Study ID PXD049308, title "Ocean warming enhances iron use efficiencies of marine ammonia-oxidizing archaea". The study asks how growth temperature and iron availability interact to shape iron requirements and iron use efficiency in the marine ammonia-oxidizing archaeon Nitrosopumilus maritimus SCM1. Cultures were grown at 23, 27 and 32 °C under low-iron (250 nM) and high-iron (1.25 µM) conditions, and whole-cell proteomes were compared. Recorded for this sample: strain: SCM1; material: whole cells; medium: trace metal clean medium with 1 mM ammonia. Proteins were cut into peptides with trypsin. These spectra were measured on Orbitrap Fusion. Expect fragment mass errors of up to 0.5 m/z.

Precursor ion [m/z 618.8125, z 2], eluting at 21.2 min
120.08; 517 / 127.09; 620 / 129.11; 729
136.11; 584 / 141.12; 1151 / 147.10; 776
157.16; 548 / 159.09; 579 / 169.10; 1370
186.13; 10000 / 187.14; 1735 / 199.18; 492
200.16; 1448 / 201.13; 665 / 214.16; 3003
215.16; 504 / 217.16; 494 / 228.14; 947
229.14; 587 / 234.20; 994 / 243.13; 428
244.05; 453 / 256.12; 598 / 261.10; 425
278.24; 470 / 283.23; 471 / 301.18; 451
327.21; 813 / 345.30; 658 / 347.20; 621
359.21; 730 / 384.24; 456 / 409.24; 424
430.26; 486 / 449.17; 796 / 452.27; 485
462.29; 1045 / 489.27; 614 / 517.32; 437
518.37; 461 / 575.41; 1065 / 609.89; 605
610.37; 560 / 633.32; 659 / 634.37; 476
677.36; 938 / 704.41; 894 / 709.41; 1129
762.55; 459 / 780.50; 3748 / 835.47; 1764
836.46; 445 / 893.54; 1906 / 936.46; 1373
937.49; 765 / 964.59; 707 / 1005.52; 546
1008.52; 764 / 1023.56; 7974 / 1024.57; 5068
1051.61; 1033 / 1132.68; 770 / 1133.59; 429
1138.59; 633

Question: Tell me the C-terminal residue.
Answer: Lysine, K.

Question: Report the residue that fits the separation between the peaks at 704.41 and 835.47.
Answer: The two peaks differ by 131.06; this matches methionine (M), residue mass 131.04.

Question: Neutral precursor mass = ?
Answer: 1235.610 Da, found by subtracting 1.00728 from the m/z and multiplying the difference by 2.

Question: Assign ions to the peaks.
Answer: y(1)-H2O at 129.11; y(1) at 147.10; a(2) at 186.13; b(2) at 214.16; y(2)-NH3 at 217.16; y(2) at 234.20; b(3)-H2O at 283.23; b(3) at 301.18; y(3) at 347.20; b(4)-H2O at 384.24; y(4) at 462.29; y(5) at 575.41; precursor-H2O²⁺ at 609.89; y(6) at 704.41; y(7) at 835.47; y(7) M+1 at 836.46; y(8) at 936.46; y(8) M+1 at 937.49; y(9)-H2O at 1005.52; y(9) at 1023.56; y(9) M+1 at 1024.57

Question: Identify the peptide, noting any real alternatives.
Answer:
- NVSTMEIDISK, probability 99%